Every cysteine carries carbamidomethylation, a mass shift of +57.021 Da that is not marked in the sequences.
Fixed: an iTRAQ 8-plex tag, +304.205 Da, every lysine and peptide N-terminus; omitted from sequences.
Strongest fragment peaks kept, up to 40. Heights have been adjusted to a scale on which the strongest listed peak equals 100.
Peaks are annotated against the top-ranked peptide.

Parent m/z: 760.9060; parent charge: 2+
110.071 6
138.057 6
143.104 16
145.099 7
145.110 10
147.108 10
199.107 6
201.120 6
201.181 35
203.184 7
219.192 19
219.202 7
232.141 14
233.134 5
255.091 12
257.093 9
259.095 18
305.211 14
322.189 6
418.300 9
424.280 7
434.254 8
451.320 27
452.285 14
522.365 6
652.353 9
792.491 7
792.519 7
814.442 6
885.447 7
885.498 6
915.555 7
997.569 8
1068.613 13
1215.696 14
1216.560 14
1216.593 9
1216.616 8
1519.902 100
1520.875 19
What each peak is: y2 at 232.141, cleaved tag at 305.211
Sequence: GWIEVVGEN(deam)GR
Estimated confidence: 30%
Alternatives: EDSFTWK (confidence 10%)
More than one peptide fits the precursor and some of the fragments.

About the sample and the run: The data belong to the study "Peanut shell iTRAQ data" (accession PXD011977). Taxon: Arachis hypogaea. The sample: run type: fraction series; material: shell; extract: high-pH reversed-phase peptide fraction; itraq channels: mixed treatment conditions. Proteins were digested with trypsin. Spectra from TripleTOF 5600.